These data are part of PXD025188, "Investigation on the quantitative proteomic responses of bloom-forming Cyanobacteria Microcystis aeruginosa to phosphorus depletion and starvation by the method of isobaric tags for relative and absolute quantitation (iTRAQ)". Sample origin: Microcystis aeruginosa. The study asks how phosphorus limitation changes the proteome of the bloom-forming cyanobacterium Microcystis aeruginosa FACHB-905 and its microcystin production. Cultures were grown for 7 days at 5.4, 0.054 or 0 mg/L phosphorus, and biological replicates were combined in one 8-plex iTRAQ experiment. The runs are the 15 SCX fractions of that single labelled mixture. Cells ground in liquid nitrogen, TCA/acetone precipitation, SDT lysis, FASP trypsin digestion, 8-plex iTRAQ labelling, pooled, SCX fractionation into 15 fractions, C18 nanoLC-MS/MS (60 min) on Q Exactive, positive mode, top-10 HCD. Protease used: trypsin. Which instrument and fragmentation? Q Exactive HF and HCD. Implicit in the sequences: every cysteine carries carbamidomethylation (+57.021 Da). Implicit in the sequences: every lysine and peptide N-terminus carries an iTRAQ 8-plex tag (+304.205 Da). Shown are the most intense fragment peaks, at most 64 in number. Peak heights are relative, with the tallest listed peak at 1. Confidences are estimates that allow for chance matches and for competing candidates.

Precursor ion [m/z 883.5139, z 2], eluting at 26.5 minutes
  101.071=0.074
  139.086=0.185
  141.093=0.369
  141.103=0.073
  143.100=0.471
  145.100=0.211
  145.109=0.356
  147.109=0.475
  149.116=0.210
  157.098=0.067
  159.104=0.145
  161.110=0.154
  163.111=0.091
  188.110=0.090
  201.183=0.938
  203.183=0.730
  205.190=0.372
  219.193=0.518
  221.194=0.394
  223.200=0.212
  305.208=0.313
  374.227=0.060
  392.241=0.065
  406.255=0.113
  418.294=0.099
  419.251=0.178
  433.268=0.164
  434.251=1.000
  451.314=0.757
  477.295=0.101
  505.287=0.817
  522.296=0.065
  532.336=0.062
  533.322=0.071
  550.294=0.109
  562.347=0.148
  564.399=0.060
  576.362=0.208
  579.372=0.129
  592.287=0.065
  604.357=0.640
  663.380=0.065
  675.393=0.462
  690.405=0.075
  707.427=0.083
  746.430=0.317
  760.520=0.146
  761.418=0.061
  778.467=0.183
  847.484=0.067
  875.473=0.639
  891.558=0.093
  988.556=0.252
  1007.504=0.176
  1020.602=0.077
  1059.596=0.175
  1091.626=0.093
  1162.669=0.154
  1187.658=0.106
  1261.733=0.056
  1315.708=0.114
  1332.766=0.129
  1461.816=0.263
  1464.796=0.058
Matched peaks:
ion	m/z
y1	451.314
y2	579.372
y3	707.427
y4	778.467
y5	891.558
y6	1020.602
y7	1091.626
y8	1162.669
y9	1261.733
y10	1332.766
b1	434.251
b2	505.287
b3	604.357
b4	675.393
b5	746.430
b6	875.473
b7	988.556
b8	1059.596
b9	1187.658
b10	1315.708
y2-NH3	562.347
y3-NH3	690.405
a1	406.255
a2	477.295
a3	576.362
Imm-Q	101.071
whole tag	305.208
Candidates, best first:
  EAVAAEIAQQK, 99%
PTMs: only the fixed ones
Elemental formula: C63[13C]14H132N20[15N]2O24
Theoretical neutral mass: 1765.0195 Da
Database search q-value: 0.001
Source protein: ATP synthase subunit b' (atpF2, B0JWU8)
Position in protein: 104-114
Neutral mass: 1765.013 Da
Order not fixed by the main ion series: none